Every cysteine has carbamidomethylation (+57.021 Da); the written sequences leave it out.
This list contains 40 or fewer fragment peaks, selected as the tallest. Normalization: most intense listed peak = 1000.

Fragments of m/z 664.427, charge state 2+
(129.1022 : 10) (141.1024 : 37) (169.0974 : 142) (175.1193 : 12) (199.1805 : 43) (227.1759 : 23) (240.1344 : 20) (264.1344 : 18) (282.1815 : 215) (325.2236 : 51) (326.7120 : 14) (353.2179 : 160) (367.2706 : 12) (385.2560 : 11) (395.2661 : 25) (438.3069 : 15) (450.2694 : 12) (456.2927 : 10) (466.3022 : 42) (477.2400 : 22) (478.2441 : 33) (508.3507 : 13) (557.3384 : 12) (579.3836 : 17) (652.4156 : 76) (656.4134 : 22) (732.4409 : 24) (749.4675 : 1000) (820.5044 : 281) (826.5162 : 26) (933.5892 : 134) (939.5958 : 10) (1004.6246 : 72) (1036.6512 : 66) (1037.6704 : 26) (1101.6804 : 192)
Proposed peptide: LLPALAPPVAPIR
Assignment confidence: very strong, 99%
Next best: none
Modifications: none; Intensity explained: 87%; Cleavages seen: 9 of 12; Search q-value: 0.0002; Neutral mass: 1326.839 Da; Stretches of unproven order: P8-V9, P11-I12
Annotated peaks:
141.1024	internal PA-CO
169.0974	internal PA
175.1193	y1
199.1805	a2
227.1759	b2
282.1815	internal LPA
326.7120	y6++
353.2179	internal PALA
367.2706	a4
385.2560	y3
395.2661	b4
450.2694	internal PALAP
456.2927	y4
508.3507	b5
579.3836	b6
652.4156	y6
732.4409	y7-NH3
749.4675	y7
820.5044	y8
933.5892	y9
1004.6246	y10
1101.6804	y11

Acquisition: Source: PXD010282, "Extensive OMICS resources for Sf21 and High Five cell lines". Species in the dataset: Spodoptera frugiperda and Trichoplusia ni. The sample: strain: High Five; material: cells; extract: tryptic peptides, high pH reversed-phase prefractionated; method: MaxQuant Andromeda peak list, HCD FTMS. The digest was prepared with trypsin. The peak lists were processed by MaxQuant, which moves fragments of known charge to their 1+ m/z.